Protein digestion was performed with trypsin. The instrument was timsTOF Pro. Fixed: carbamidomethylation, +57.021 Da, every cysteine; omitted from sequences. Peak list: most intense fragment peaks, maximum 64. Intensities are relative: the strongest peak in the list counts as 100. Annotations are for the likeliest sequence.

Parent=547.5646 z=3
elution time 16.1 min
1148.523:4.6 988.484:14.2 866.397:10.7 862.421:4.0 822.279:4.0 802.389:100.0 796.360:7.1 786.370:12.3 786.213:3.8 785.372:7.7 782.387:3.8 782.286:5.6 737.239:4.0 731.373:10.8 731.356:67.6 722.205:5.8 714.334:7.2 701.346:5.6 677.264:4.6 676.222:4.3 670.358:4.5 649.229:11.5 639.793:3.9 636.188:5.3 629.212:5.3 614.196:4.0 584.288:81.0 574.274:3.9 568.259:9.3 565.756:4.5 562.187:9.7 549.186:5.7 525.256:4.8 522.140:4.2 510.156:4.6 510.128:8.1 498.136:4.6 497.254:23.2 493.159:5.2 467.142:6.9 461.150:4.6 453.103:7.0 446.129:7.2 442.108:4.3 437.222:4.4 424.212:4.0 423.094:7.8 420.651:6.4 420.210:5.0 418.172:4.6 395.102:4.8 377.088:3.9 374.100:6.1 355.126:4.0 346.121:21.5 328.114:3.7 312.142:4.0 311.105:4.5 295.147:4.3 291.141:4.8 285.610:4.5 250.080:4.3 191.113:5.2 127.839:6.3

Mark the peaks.
y(4) = 497.254; y(5) = 584.288; y(6) = 731.356; y(7) = 802.389; y(9) = 988.484; y(10) = 1148.523; b(3) = 346.121; b(4) = 493.159; y(2)-NH3 = 295.147; y(6)-NH3 = 714.334; y(7)-NH3 = 785.372; y(10)-H2O(2+) = 565.756; b(3)-H2O = 328.114; b(6)-CH4SO = 676.222; b(6)-H2O = 722.205; M(+15.99)CS internal = 395.102; CSVA internal = 418.172; DM(+15.99)C internal = 423.094; DM(+15.99)CS internal = 510.128

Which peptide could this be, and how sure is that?
TEDM(+15.99)CSVAFSGQHR
Probability correct: 99%

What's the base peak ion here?
m/z 802.389 is labelled y(7), which refers to the last 7 residues (AFSGQHR), charge 1+.

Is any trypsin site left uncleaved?
None.

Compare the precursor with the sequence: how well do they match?
The m/z calculates to 547.5646, so the error is 0.0 ppm.